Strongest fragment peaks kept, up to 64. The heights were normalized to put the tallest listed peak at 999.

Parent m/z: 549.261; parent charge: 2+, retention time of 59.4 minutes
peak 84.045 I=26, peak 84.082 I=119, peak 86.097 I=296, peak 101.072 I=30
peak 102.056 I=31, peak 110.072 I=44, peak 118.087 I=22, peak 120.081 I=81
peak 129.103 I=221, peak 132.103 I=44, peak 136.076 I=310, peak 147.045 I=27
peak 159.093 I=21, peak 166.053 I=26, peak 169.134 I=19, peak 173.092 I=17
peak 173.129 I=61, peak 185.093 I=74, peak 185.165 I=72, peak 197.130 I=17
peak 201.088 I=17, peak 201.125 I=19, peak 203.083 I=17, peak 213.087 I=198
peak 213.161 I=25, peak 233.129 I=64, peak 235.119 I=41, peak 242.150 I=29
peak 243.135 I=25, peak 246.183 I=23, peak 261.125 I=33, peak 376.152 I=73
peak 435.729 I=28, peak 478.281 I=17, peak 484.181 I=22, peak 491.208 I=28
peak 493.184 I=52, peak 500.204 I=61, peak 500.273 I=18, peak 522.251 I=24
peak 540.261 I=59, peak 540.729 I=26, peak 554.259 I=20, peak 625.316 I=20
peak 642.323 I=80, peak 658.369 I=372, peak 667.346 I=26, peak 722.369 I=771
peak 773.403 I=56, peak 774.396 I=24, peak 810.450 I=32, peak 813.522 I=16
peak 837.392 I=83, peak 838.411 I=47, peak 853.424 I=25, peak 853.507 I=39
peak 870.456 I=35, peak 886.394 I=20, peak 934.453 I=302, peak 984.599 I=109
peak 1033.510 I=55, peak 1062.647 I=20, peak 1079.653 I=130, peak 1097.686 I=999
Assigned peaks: y4 (478.281), y5 (625.316), y6 (722.369), y7 (837.392), y8 (934.453), b2 (261.125), b3 (376.152), y6-CH4SO (658.369), y7-CH4SO (773.403), y8-CH4SO (870.456), a2 (233.129), prec-H2O++ (540.261), immonium F (120.081), immonium Y (136.076)
Top candidate: YPDPM[+15.9949]VRGF, high, 99%
Monoisotopic mass: 1096.5012 Da
Explained intensity: 40%
Backbone bonds with an ion: 5 of 8
Species: Homo sapiens
Residues the ladder does not order: V6-F9

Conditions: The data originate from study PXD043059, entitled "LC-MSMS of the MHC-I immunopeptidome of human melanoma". Sample from Homo sapiens. The sample: extract: MHC class I immunoprecipitated peptides. These are peptides measured without any protease digest. MS used: orbitrap.